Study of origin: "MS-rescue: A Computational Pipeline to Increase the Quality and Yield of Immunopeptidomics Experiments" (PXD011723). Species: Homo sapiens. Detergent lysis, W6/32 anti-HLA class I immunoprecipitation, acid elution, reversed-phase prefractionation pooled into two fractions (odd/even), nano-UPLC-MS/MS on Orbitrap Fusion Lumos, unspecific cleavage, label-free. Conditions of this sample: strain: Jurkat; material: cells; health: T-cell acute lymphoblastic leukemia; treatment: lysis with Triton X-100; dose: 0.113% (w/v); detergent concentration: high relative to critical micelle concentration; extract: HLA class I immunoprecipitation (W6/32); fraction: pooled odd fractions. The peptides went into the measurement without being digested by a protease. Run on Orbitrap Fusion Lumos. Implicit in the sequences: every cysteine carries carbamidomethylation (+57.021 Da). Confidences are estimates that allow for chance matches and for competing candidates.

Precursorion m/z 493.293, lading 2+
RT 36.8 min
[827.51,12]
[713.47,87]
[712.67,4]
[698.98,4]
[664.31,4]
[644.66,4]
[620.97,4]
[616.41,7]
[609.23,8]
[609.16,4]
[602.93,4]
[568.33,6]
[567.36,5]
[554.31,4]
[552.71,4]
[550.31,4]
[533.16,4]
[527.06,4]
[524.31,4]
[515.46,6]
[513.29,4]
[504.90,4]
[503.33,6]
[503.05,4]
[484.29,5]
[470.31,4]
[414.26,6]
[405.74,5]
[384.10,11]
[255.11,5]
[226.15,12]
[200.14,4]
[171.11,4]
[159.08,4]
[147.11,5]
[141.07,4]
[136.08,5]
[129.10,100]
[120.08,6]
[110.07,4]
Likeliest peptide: GTNPLSRLK [near certain, 99%]
PTMs: none | Molecular formula: C42H76N14O13 | Calculated mass: 984.5716 Da | Bonds covered: 5 of 8 | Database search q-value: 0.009 | Protein match: Histone deacetylase 7 (HDAC7, Q8WUI4) | Protein positions: 590-598 | Taxon: Homo sapiens | Stretches of unproven order: G1-T2, S6-L8
Fragment matches: 129.10 [y1-H2O], 141.07 [b2-H2O], 147.11 [y1], 159.08 [b2], 255.11 [b3-H2O], 405.74 [y7-NH3^2], 414.26 [y7^2], 470.31 [LSRL internal], 484.29 [p-H2O^2], 503.33 [y4], 567.36 [PLSRL internal], 616.41 [y5], 713.47 [y6], 827.51 [y7]